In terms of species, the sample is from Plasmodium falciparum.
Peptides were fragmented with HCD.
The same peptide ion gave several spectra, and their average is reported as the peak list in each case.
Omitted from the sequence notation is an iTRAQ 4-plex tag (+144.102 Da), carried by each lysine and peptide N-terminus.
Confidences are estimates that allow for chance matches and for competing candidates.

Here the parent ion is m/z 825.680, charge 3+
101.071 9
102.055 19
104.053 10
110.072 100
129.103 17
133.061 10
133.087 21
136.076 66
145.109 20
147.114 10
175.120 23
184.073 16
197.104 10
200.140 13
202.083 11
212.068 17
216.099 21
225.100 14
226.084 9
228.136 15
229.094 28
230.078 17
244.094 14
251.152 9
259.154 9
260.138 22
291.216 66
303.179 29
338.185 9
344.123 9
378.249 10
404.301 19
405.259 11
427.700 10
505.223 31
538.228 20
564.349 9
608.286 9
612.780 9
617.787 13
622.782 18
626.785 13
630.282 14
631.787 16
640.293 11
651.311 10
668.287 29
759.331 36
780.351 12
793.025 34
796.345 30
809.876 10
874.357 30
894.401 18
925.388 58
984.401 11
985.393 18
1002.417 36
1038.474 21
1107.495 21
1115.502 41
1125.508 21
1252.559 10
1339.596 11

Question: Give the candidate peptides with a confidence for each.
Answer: DMNYQEISHLQDEES[Phospho]EQR, 99%

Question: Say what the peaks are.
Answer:
- 101.071: imm. Q
- 102.055: imm. E
- 104.053: imm. M
- 110.072: imm. H
- 136.076: imm. Y
- 145.109: cleaved tag
- 175.120: y1
- 197.104: int. SH-CO
- 216.099: int. QD-CO
- 225.100: int. SH
- 244.094: int. QD
- 251.152: int. HL
- 260.138: b1
- 303.179: y2
- 338.185: int. ISH
- 505.223: b3
- 622.782: b9-H2O^2
- 626.785: y10-H3PO4^2
- 630.282: y5-H3PO4
- 631.787: b9^2
- 640.293: a4
- 668.287: b4
- 759.331: y6-H3PO4
- 793.025: precursor-H3PO4^3
- 796.345: b5
- 809.876: b12^2
- 874.357: y7-H3PO4
- 925.388: b6
- 1002.417: y8-H3PO4
- 1038.474: b7
- 1107.495: b8-H2O
- 1115.502: y9-H3PO4
- 1125.508: b8
- 1252.559: y10-H3PO4
- 1339.596: y11-H3PO4